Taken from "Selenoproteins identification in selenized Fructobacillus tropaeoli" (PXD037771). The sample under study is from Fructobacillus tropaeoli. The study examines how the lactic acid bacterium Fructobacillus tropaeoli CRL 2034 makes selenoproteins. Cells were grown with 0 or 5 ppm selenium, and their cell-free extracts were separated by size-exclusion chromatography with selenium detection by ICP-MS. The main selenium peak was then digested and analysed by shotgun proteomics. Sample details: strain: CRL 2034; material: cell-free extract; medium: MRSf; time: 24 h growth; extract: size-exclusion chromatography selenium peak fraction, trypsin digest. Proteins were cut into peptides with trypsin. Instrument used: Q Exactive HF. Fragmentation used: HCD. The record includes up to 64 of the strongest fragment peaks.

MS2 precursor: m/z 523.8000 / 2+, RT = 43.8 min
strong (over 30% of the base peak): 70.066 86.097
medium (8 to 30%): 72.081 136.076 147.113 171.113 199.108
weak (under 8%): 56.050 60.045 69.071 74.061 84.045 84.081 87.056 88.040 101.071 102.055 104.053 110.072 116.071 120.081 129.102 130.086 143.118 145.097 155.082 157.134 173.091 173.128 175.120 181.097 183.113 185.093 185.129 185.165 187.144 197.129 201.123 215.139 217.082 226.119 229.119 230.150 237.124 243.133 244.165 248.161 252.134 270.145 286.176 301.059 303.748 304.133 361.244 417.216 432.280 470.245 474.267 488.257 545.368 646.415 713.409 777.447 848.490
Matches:
1. PTAMTIALTK, 0.99
Theoretical neutral mass: 1045.5842 Da
Precursor mass error: +1.2 ppm
Bonds covered: 8 of 9
Protein: Pyruvate kinase (FTRO_0020520, A0A3F3GXP2)
Organism: Fructobacillus tropaeoli
Precursor neutral mass: 1045.585 Da
Peaks accounted for:
  147.113 y1
  248.161 y2
  361.244 y3
  432.280 y4
  545.368 y5
  646.415 y6
  777.447 y7
  848.490 y8
  199.108 b2
  270.145 b3
  129.102 y1-H2O
  130.086 y1-NH3
  230.150 y2-H2O
  181.097 b2-H2O
  252.134 b3-H2O
  171.113 a2
  145.097 internal TA-CO
  155.082 internal TA-H2O
  157.134 internal IA-CO
  173.091 internal TA
  185.129 internal IA
  187.144 internal TI-CO
  197.129 internal TI-H2O
  215.139 internal TI
  286.176 internal TIA
  304.133 internal TAM
  417.216 internal AMTI
  70.066 immonium P
  74.061 immonium T
  84.081 immonium K-NH3
  86.097 immonium L/I
  104.053 immonium M